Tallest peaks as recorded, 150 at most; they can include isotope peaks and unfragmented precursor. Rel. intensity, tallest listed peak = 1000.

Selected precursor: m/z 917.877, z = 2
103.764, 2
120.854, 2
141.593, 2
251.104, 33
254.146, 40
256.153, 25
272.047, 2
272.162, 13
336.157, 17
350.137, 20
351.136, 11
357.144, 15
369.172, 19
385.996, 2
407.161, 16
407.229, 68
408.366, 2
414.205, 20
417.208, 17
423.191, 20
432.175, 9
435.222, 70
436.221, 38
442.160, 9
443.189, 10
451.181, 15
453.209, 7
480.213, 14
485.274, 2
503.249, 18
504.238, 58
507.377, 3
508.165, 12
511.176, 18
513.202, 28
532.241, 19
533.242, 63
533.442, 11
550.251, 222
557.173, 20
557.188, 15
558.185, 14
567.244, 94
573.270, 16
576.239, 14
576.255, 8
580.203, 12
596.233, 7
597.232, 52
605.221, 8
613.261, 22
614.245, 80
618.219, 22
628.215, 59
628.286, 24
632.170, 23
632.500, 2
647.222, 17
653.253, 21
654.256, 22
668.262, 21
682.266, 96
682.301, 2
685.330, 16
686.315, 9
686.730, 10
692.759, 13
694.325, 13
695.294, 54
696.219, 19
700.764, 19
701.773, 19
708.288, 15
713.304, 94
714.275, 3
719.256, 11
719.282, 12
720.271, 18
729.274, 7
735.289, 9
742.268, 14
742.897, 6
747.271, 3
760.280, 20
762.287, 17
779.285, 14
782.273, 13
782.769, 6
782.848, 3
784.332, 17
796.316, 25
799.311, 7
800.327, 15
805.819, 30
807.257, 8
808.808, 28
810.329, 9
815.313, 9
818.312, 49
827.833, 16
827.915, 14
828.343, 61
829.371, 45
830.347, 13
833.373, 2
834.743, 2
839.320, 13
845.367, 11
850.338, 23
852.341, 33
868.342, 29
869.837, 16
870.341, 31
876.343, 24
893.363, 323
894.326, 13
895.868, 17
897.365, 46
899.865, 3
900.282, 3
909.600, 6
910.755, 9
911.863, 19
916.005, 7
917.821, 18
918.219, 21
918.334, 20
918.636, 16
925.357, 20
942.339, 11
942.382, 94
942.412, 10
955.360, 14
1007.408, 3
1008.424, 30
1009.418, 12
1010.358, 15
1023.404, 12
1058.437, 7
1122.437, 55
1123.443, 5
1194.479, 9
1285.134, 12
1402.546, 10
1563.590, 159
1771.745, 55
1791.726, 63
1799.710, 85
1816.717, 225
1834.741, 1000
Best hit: VTAYDYDNPNDSGM[Oxidation]EK, 0.99
PTMs: oxidation on M14 | Elemental formula: C76H111N19O32S | Calculated monoisotopic mass: 1833.7363 Da | Bond coverage: 12 of 15 | From protein: Vacuole transporter chaperone complex subunit 5 (VTC5, P38966) | Location: 32-47 | Protein's organism: Saccharomyces cerevisiae | Order not shown by the fragments: T2-A3, M14-K16
Peak annotations: b(3)-H2O 254.146; b(3) 272.162; internal TAY 336.157; internal AYD 350.137; a(4) 407.229; b(4)-H2O 417.208; y(3) 423.191; b(4) 435.222; b(4) isotope 436.221; internal YDY 442.160; internal TAYD 451.181; y(4) 480.213; y(5)-CH4SO 503.249; internal DYDN 508.165; b(5)-H2O 532.241; b(5) 550.251; internal YDYD 557.188; y(5) 567.244; internal PNDSGM[Oxidation] 618.219; y(6) 682.266; b(6)-H2O 695.294; y(12)^2 700.764; b(6) 713.304; y(7)-NH3 779.285; y(7) 796.316; y(14)-H2O^2 808.808; b(7)-H2O 810.329; b(7) 828.343; y(8)-CH4SO 829.371; y(15)^2 868.342; y(8)-NH3 876.343; y(8) 893.363; b(8)-NH3 925.357; b(8) 942.382; y(9) 1007.408; y(10)-CH4SO 1058.437; y(10) 1122.437; y(10) isotope 1123.443; y(13) 1563.590; parent 1834.741

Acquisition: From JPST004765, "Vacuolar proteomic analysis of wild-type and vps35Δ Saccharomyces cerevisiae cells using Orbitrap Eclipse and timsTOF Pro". The sample was obtained from Saccharomyces cerevisiae. Label-free proteomics of vacuoles isolated from wild-type and vps35Δ (retromer-deficient) Saccharomyces cerevisiae BY4741 cells harvested at stationary phase. The aim is to identify retromer cargoes that accumulate on vacuoles when retromer fails and that promote vacuolar membrane curvature linked to lipid droplet degradation. Recorded for this sample: strain: BY4741; material: isolated vacuoles; genotype: wild type; time: stationary phase. The digestion used trypsin.